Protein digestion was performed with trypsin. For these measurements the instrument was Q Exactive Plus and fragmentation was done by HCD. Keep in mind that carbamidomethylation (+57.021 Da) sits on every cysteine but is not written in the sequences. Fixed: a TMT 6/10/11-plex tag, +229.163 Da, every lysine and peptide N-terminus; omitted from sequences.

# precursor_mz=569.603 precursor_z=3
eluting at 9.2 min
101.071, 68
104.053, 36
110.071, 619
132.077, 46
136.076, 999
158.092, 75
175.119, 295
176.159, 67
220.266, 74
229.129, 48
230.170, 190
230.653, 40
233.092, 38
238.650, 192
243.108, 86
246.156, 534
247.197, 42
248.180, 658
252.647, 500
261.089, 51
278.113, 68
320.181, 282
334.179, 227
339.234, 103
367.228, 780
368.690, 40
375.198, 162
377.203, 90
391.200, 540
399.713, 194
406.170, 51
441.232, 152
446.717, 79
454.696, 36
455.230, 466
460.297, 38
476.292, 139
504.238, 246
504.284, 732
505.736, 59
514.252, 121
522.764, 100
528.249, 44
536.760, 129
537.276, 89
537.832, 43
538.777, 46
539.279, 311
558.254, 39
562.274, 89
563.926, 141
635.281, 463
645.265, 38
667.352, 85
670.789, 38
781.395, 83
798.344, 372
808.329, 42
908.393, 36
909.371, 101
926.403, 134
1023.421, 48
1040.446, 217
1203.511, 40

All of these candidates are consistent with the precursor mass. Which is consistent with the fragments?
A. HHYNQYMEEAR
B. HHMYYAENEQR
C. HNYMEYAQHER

Select A (HHYNQYMEEAR). The matched b and y ions number 19 for A, 6 for B and 3 for C.

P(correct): 0.99
Labelled peaks: 101.071 immonium Q, 104.053 immonium M, 110.071 immonium H, 136.076 immonium Y, 158.092 y1-NH3+, 175.119 y1+, 229.129 y2-NH3+, 230.170 whole tag, 243.108 internal NQ, 246.156 y2+, 252.647 b2++, 261.089 internal ME, 278.113 internal YN, 334.179 b3++, 339.234 a1+, 367.228 b1+, 375.198 y3+, 391.200 b4++, 406.170 internal YNQ, 446.717 b5-NH3++, 454.696 y7-H2O++, 455.230 b5++, 476.292 a2+, 504.238 y4+, 504.284 b2+, 528.249 b6-NH3++, 536.760 b6++, 563.926 precursor-NH3+++, 635.281 y5+, 667.352 b3+, 670.789 y10++, 781.395 b4+, 798.344 y6+, 908.393 y7-H2O+, 909.371 y7-NH3+, 926.403 y7+, 1023.421 y8-NH3+, 1040.446 y8+, 1203.511 y9+